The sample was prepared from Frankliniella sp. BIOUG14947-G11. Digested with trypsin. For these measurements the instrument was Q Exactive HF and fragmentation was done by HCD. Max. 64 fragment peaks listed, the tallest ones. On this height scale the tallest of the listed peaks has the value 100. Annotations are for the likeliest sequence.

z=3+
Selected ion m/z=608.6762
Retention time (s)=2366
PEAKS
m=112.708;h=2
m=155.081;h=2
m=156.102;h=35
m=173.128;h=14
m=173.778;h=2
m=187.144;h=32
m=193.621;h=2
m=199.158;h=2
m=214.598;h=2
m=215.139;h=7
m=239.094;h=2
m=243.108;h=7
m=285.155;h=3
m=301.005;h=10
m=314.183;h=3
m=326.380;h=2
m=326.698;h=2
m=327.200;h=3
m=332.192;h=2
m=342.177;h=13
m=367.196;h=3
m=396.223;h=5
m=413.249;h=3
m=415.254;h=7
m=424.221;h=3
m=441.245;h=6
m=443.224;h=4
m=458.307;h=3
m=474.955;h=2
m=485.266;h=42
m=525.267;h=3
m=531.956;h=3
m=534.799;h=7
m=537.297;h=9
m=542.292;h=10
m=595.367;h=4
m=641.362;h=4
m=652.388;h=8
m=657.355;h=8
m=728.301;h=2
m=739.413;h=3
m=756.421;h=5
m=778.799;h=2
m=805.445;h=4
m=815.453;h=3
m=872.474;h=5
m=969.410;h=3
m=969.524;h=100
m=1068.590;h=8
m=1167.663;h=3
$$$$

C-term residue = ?
It is arginine (R).

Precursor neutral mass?
1823.007 Da [(m/z − 1.00728) × 3].

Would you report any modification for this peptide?
Yes. Mods: lactylation on K3.

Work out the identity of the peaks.
y4 (458.307), y5 +H (595.367), y6 +G (652.388), y6^2+ (326.698), y7 +Y (815.453), y8 +G (872.474), y9 +P (969.524), y9^2+ (485.266), y10 +V (1068.590), y10^2+ (534.799), y11 +V (1167.663), y15^2+ (805.445), y15^3+ (537.297), b2 +TL (215.139), b3 +K[+72.0211] (415.254), b6 +GGQ (657.355), b7 +V (756.421), a2 (187.144), int(PG) (155.081), int(GGQ) (243.108), int(GQV) (285.155), int(QVV) (327.200), int(GGQV) (342.177), int(K[+72.0211]GGQ) (443.224)

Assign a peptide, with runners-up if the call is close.
* TLK[+72.0211]GGQVVPGYGHAVLR (prob. 0.90)